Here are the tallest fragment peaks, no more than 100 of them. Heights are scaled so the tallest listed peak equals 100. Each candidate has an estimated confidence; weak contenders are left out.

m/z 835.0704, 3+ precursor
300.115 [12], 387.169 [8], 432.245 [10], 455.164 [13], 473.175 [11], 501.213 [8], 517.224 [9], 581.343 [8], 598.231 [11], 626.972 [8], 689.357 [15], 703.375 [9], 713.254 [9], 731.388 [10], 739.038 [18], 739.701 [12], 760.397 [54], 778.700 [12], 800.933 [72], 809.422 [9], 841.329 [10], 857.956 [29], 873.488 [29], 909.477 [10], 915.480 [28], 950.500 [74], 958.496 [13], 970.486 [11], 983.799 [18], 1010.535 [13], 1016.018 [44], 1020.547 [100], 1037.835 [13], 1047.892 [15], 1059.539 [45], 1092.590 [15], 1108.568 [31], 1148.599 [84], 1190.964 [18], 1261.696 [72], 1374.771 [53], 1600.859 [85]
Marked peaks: 689.357 y5, 760.397 y6 +A, 873.488 y7 +L, 1020.547 y8 +F, 1148.599 y9 +Q, 1261.696 y10 +L, 1374.771 y11 +L, 1600.859 y13 +PE, 800.933 y13²⁺, 857.956 y14²⁺ +N, 950.500 y16²⁺ +AN, 1016.018 y17²⁺ +M, 1059.539 y18²⁺ +S, 473.175 b4, 455.164 b4-H2O, 387.169 internal PSMA, 501.213 internal PSMAN
Assignment: (+42.01)-MDPSMANNPELLQFLAQEKER
Probability correct: 99%
Molecular formula: C107H171N29O36S2
Theoretical neutral mass: 2502.1883 Da
Mass error: +0.4 ppm
Backbone bonds with an ion: 12 of 20
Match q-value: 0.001
From protein: Mitochondrial import inner membrane translocase subunit TIM8 (TIM8, Q9XGY4)
Protein's organism: Arabidopsis thaliana
Precursor neutral mass: 2502.189 Da

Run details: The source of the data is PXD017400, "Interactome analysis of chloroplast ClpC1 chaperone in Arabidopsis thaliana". Sample source (organism): Arabidopsis thaliana. In vivo substrate trapping of the chloroplast chaperone CLPC1 in Arabidopsis thaliana. Rosette leaf extracts from plants expressing STREPII-tagged CLPC1 wild type or a Walker B trap mutant were affinity purified and analysed by gel-slice LC-MS/MS to find enriched interactors. Experimental condition: material: rosette leaf, StrepTactin affinity eluate. Proteins were digested with trypsin. Acquired on Q Exactive.